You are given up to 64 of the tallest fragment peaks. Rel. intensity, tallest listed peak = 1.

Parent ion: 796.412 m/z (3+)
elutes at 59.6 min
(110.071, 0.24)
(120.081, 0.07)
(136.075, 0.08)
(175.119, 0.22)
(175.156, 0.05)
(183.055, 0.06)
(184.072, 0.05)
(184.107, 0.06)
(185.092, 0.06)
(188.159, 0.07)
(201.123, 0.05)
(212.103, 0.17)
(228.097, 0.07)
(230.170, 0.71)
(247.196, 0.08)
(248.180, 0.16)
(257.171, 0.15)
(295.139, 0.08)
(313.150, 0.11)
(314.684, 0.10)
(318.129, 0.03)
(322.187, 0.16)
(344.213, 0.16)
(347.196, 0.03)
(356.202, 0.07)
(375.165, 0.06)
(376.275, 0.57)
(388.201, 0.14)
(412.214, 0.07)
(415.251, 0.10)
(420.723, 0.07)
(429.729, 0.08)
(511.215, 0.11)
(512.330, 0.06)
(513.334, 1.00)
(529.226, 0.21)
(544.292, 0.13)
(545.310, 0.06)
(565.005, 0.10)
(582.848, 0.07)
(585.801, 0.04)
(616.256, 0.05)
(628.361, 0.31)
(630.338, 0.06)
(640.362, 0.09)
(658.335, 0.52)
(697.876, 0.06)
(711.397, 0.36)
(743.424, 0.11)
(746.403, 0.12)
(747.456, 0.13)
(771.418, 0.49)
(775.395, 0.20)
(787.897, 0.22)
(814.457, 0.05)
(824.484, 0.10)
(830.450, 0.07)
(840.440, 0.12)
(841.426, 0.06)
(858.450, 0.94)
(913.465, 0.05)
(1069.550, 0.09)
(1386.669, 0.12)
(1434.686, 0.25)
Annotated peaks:
376.275  y1 +K(tmt)
513.334  y2 +H
257.171  y2++
628.361  y3 +N(deam)
314.684  y3++
775.395  y4 +M(ox)
388.201  y4++
344.213  b1 +(tmt)-N
415.251  b2 +A
544.292  b3 +E
658.335  b4 +N
771.418  b5 +I
858.450  b6 +S
1069.550  b8 +PN
1386.669  b11 +TTD
711.397  y4-CH4SO
356.202  y4-CH4SO++
824.484  y5-CH4SO
913.465  y14-H2O++
840.440  b6-H2O
841.426  b6-NH3
630.338  a4
743.424  a5
184.107  internal PN-CO
185.092  internal SP
201.123  internal IS
212.103  internal PN
295.139  internal PNT-H2O
313.150  internal PNT
318.129  internal TTD
529.226  internal PNTTD
110.071  Imm-H
230.170  tag ion
Hits:
#1 (tmt)-NAENISPNTTDLIM(ox)N(deam)HK(tmt) - 0.99
Chemical formula: C95[13C]8H169N25[15N]2O35S
Bond coverage: 12 of 16
Protein match: carbamoyl-phosphate synthase (ammonia) (Q27732)
Protein positions: 2302-2318
Species: Plasmodium falciparum
Order taken from the database: P7-N8, T9-D11

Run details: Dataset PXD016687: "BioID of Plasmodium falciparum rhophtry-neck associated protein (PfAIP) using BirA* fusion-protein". The sample was sourced from Plasmodium falciparum. The study characterises the rhoptry protein ARO and its interacting protein AIP in Plasmodium falciparum and their role in red blood cell invasion. Proximity biotinylation (DiQ-BioID) was used: parasites expressing PfAIP-2xFKBP-GFP and a mCherry-FRB-BirA* ligase were split into rapalog-treated and untreated cultures, biotinylated proteins were enriched and compared by TMT labelling. Sample details: material: schizont-infected erythrocytes; genotype: PfAIP-2xFKBP-GFP with mCherry-FRB-BirA* ligase; extract: streptavidin enrichment of biotinylated proteins; method: TMT labelling, nanoLC-MS/MS Q Exactive Plus, positive DDA; mixed samples: rapalog-treated and untreated. The digest was prepared with trypsin.